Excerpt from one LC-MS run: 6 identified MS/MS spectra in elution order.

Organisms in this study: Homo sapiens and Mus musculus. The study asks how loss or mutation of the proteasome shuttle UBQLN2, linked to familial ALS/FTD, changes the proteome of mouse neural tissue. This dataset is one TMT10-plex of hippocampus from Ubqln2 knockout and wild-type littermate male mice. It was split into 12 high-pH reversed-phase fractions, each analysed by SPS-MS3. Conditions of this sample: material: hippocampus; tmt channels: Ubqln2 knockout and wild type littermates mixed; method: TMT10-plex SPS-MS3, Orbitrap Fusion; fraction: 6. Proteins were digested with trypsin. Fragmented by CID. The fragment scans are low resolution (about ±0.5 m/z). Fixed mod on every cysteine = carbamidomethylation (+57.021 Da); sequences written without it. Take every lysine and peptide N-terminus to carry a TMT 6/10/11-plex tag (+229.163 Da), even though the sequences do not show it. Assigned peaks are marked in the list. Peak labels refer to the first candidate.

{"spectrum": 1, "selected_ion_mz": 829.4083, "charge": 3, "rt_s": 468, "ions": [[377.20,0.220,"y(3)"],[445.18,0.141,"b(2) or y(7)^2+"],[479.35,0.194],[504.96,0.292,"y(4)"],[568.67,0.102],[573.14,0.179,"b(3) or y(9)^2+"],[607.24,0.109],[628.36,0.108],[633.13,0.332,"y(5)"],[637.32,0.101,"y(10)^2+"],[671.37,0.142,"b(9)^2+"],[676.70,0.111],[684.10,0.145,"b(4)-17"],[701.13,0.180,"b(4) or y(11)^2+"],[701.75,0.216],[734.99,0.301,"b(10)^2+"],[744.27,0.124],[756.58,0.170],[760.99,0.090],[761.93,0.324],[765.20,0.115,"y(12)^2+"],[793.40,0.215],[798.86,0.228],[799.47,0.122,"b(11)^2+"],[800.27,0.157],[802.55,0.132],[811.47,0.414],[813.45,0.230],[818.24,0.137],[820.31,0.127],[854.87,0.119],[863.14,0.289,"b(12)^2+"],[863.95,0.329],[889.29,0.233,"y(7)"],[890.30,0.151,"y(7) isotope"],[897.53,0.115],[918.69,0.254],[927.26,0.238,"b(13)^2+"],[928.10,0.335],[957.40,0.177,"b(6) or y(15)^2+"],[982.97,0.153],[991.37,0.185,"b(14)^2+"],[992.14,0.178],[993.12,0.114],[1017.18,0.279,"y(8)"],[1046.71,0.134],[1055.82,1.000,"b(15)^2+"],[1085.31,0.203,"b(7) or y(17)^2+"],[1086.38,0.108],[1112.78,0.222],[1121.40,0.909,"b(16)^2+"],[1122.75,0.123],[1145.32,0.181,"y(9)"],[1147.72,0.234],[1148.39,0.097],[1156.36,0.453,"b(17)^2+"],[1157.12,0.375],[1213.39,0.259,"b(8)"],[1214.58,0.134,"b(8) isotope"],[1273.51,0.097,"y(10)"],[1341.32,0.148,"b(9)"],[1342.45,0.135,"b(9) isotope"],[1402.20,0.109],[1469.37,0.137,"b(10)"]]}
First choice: SQQQQQQQQQQQQQQMAR
ID confidence: confident
Other possibilities: -
Backbone bonds with an ion: 11 of 17
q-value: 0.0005
Precursor neutral mass: 2485.203 Da

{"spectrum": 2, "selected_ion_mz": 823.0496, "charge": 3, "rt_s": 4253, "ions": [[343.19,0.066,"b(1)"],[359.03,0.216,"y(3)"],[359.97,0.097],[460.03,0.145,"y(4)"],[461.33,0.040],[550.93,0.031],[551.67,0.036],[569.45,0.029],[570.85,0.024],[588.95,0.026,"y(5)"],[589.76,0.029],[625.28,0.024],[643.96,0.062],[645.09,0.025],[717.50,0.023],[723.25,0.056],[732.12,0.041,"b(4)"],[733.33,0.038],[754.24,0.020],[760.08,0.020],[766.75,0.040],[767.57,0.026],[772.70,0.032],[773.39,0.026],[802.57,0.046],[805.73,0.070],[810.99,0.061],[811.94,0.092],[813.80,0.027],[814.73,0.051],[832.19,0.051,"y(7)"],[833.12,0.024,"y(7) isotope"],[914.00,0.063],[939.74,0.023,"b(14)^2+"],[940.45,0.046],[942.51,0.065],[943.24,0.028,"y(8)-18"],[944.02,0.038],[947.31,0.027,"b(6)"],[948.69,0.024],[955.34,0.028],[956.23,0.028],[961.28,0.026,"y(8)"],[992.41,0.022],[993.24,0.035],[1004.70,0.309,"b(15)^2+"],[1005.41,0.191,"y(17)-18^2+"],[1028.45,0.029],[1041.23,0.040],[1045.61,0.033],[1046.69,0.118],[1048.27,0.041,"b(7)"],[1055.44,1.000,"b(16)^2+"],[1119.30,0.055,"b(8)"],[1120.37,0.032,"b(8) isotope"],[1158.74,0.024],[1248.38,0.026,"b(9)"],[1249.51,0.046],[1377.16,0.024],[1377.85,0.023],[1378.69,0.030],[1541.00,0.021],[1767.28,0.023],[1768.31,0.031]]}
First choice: LPEYSQTAEEEEDQETPSR
ID confidence: confident
Other possibilities: -
Backbone bonds with an ion: 11 of 18
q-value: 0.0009
Precursor neutral mass: 2466.127 Da

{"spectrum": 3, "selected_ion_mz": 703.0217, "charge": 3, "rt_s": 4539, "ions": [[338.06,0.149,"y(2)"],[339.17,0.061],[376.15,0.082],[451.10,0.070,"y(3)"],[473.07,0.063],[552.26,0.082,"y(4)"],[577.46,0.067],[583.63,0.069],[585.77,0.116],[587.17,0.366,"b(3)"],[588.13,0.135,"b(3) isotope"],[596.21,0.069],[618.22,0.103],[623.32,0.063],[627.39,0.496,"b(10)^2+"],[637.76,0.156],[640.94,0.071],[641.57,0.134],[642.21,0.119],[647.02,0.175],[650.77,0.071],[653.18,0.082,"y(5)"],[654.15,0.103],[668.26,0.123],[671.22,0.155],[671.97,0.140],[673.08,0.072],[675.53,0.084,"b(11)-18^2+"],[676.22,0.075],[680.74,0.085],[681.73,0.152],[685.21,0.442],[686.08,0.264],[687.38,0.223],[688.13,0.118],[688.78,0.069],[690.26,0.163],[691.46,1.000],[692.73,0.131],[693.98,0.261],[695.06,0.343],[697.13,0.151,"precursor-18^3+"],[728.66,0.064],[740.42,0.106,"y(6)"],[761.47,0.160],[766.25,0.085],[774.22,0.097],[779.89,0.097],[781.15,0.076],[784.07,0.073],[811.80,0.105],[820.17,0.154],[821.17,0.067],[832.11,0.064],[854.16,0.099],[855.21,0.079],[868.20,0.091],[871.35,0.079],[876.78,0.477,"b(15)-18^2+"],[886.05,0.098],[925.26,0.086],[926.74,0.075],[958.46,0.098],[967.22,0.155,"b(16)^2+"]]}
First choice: EDIPPSAENANSTTLYR
ID confidence: fairly confident
Other possibilities: -
Backbone bonds with an ion: 8 of 16
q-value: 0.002
Precursor neutral mass: 2106.043 Da

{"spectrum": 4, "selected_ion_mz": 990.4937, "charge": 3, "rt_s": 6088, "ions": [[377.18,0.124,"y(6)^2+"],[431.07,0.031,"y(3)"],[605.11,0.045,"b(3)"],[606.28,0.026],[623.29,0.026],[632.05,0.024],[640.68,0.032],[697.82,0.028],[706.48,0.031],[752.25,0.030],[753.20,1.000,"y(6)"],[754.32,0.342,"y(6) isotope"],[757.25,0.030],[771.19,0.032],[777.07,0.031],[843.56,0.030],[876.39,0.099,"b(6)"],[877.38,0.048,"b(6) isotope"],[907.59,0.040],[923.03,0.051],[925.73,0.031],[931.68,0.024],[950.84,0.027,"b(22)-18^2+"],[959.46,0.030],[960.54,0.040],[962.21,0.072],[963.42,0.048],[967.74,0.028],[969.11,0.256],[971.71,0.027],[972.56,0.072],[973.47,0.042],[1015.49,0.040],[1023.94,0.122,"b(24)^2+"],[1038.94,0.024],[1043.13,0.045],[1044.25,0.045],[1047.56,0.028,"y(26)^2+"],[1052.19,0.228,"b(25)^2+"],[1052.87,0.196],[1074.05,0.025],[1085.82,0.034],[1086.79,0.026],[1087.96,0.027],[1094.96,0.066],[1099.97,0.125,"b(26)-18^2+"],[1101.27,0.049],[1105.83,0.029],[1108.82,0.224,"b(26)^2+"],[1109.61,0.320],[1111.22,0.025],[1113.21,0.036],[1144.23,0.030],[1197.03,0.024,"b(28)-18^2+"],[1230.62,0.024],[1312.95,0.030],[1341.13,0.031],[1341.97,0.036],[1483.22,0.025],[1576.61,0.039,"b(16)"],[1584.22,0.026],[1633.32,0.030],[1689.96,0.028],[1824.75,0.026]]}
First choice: YVLTAVDGGGGGGGGEGGGGGGGAGLPPQQQR
ID confidence: fairly confident
Other possibilities: -
Backbone bonds with an ion: 7 of 31
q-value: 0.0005
Precursor neutral mass: 2968.459 Da

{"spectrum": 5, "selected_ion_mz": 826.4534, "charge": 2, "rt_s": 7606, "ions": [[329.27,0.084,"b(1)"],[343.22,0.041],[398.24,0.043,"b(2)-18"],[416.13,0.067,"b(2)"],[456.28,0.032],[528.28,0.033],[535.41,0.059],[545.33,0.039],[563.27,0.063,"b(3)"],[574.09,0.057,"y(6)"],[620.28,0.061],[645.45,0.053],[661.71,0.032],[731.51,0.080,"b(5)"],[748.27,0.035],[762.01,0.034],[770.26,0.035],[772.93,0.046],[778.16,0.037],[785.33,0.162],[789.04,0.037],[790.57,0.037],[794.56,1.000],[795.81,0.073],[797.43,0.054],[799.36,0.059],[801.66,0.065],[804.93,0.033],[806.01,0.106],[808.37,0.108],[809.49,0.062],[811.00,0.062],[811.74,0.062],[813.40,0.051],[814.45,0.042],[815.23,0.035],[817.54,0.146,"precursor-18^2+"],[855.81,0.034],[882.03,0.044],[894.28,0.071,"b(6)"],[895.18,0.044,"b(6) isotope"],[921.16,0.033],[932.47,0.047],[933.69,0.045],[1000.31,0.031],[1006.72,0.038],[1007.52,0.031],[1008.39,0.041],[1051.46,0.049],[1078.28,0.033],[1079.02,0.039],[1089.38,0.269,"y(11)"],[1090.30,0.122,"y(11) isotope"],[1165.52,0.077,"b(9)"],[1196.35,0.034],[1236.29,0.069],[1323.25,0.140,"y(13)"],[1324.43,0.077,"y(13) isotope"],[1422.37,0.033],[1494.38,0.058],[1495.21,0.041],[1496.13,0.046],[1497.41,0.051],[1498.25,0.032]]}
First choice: VSFPAYLASPAGSR
ID confidence: confident
Other possibilities: -
Backbone bonds with an ion: 7 of 13
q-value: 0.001
Precursor neutral mass: 1650.892 Da

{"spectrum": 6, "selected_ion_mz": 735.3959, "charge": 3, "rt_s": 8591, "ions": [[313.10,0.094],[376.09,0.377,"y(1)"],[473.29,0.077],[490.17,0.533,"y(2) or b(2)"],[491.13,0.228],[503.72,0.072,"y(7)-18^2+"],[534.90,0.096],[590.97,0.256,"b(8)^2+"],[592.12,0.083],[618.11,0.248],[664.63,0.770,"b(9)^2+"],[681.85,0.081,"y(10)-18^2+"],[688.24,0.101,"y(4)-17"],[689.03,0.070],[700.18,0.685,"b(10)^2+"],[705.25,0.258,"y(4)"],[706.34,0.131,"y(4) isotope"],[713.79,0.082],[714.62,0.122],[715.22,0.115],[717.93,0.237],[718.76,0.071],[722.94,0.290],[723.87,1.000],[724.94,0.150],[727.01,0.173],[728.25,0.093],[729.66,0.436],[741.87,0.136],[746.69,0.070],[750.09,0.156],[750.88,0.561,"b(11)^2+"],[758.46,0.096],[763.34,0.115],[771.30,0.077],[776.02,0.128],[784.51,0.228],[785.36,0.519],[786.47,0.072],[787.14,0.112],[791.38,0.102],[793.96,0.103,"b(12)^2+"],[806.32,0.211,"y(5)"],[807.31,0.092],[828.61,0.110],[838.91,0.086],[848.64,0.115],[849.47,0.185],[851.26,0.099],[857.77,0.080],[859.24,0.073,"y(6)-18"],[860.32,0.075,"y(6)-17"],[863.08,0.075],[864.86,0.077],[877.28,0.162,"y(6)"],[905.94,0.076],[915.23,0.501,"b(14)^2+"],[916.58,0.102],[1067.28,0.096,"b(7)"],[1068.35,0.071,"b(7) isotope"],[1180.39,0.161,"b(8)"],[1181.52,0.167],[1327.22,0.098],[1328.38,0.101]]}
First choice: FIYGNQDLFATSQNK
ID confidence: confident
Other possibilities: -
Backbone bonds with an ion: 7 of 14
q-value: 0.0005
Precursor neutral mass: 2203.166 Da